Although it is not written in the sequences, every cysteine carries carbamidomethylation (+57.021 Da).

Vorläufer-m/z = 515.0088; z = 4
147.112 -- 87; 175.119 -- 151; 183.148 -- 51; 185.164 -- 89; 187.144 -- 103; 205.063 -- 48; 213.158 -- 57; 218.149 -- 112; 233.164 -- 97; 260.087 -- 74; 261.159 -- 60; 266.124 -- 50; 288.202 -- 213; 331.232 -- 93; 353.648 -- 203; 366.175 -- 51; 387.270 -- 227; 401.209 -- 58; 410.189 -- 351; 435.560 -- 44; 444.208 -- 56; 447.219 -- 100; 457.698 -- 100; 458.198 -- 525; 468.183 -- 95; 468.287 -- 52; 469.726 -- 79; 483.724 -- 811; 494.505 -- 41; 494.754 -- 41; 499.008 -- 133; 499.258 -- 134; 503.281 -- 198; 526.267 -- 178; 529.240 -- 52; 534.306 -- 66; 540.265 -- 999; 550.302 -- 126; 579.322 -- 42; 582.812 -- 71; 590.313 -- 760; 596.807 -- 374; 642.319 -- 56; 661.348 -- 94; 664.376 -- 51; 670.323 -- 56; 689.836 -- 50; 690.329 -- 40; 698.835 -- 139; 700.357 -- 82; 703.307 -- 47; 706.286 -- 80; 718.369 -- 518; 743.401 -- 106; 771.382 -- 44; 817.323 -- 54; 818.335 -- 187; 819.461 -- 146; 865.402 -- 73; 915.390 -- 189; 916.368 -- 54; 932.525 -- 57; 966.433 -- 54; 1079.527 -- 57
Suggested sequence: HQSDTHIFIIM(+15.99)GASGDLAK
ID confidence: confident
Elemental formula: C89H141N25O29S; Calculated mass: 2056.0048 Da; Mass error: +0.6 ppm; Bond coverage: 14 of 18; Observed mass: 2056.006 Da; Peptide ends: one end was not made by the enzyme
Marked peaks: 147.112 = y1, 205.063 = M(+15.99)G internal, 218.149 = y2, 233.164 = IF-CO internal, 260.087 = SGD internal, 261.159 = IF internal, 266.124 = b2, 331.232 = y3, 353.648 = b6++, 410.189 = b7++, 447.219 = b11+++, 468.183 = b4, 483.724 = b8++, 499.008 = precursor-CH4SO++++, 499.258 = precursor-CH4SO++++ isotope, 503.281 = y5, 540.265 = b9++, 590.313 = y6, 596.807 = b10++, 661.348 = y7, 670.323 = b11++, 689.836 = b12-H2O++, 690.329 = b12-NH3++, 698.835 = b12++, 700.357 = y8-H2O, 706.286 = b6, 718.369 = y8, 865.402 = y9, 966.433 = b8, 1079.527 = b9

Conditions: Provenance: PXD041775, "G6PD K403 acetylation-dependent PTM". Species sampled: Homo sapiens. Conditions of this sample: strain: HEK293T; material: immunoprecipitated Flag-tagged G6PD (gel band); extract: anti-Flag immunoprecipitation, in-gel tryptic digest. Protein digestion was performed with trypsin. These are HCD spectra acquired on Q Exactive.